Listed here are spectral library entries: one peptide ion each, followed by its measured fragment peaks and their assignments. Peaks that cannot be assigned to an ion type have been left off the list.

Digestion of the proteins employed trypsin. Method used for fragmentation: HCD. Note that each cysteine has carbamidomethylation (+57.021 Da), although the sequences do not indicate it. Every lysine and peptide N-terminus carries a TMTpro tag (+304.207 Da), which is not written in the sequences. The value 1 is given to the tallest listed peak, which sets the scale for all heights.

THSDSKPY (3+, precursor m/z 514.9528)
110.07 → 1.00 immonium H
136.08 → 0.13 immonium Y
272.16 → 0.23 b2++
279.13 → 0.82 y2
305.21 → 0.73 cleaved tag
315.68 → 0.11 b3++
364.19 → 0.12 b4-H2O++
373.19 → 0.35 b4++
406.26 → 0.44 b1
407.71 → 0.16 b5-H2O++
416.71 → 0.13 b5++
543.32 → 0.15 b2
632.86 → 0.12 b6++
722.40 → 0.06 internal SDSK
745.38 → 0.11 b4
Confidence: 0.95

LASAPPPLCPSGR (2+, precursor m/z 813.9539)
175.12 → 0.11 y1
305.21 → 0.44 cleaved tag
390.30 → 0.43 a1
399.20 → 0.08 y4-NH3
405.25 → 0.06 internal PPPL
416.23 → 0.17 y4
418.30 → 0.86 b1
489.34 → 0.29 b2
548.37 → 0.07 a3
558.36 → 0.08 b3-H2O
565.28 → 0.12 internal PPPLC
576.26 → 0.08 y5
576.37 → 0.37 b3
619.41 → 0.15 a4
629.39 → 0.16 b4-H2O
647.41 → 0.54 b4
744.46 → 0.07 b5
786.39 → 0.11 y7
866.42 → 0.12 y8-NH3
883.45 → 0.19 y8
963.47 → 0.31 y9-NH3
980.50 → 1.00 y9
1051.54 → 0.19 y10
1138.57 → 0.31 y11
1209.60 → 0.43 y12
Confidence: 0.99

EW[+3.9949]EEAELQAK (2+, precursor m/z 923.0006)
305.21 → 0.52 cleaved tag
406.26 → 0.13 a1
434.26 → 0.41 b1
451.32 → 1.00 y1
522.36 → 0.58 y2
624.33 → 0.18 b2
633.39 → 0.12 y3-NH3
650.42 → 0.32 y3
725.38 → 0.10 a3
753.37 → 0.27 b3
763.50 → 0.33 y4
854.42 → 0.08 a4
882.42 → 0.46 b4
892.54 → 0.16 y5
913.99 → 0.11 precursor-H2O++
953.45 → 0.36 b5
963.58 → 0.16 y6
1054.50 → 0.12 a6
1082.50 → 0.74 b6
1092.62 → 0.10 y7
1167.58 → 0.08 a7
1195.58 → 0.36 b7
1221.66 → 0.06 y8
1323.64 → 0.31 b8
1394.69 → 0.21 b9
1411.75 → 0.09 y9
Confidence: 0.90

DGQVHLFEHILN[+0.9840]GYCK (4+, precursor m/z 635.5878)
110.07 → 1.00 immonium H
120.08 → 0.02 immonium F
136.08 → 0.29 immonium Y
223.16 → 0.05 internal HL-CO
229.12 → 0.02 internal LN[+0.9840]
251.15 → 0.05 internal HL
267.11 → 0.04 internal EH
286.14 → 0.03 internal LN[+0.9840]G
297.67 → 0.02 y2-NH3++
305.21 → 0.09 cleaved tag
306.18 → 0.09 y2++
414.18 → 0.06 internal FEH
420.24 → 0.07 b1
421.23 → 0.40 b5++
451.32 → 0.45 y1
456.57 → 0.16 b9+++
477.26 → 0.03 b2
477.77 → 0.24 b6++
527.26 → 0.08 internal HLFE
551.30 → 0.17 b7++
570.30 → 0.04 b12+++
577.33 → 0.04 a3
594.32 → 0.02 y2-NH3
605.32 → 0.25 b3
611.35 → 0.46 y2
615.83 → 0.68 b8++
676.39 → 0.06 a4
684.36 → 0.41 b9++
704.39 → 0.29 b4
740.90 → 0.05 b10++
774.41 → 0.06 y3
831.44 → 0.12 y4
841.45 → 0.10 b5
854.95 → 0.02 b12++
883.46 → 0.02 b13++
946.46 → 0.14 y5
954.53 → 0.05 b6
1059.55 → 0.06 y6
1101.60 → 0.03 b7
1230.64 → 0.06 b8
Confidence: 0.99

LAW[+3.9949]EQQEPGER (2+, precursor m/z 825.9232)
101.07 → 0.05 immonium Q
112.09 → 0.08 immonium R-NH3
155.08 → 0.05 internal PG
158.09 → 0.05 y1-NH3
175.12 → 0.42 y1
284.12 → 0.08 internal EPG
305.21 → 0.20 cleaved tag
344.16 → 0.04 y3-NH3
390.30 → 0.15 a1
418.30 → 0.42 b1
441.21 → 0.33 y4-NH3
458.24 → 1.00 y4
489.34 → 0.12 b2
587.28 → 0.07 y5
679.41 → 0.09 b3
715.33 → 0.04 y6
780.46 → 0.04 a4
808.45 → 0.13 b4
843.40 → 0.22 y7
936.52 → 0.09 b5
972.44 → 0.07 y8
1064.57 → 0.07 b6
1145.49 → 0.21 y9-NH3
1162.51 → 0.11 y9
1165.61 → 0.05 a7
1193.62 → 0.13 b7
1233.55 → 0.25 y10
Confidence: 0.90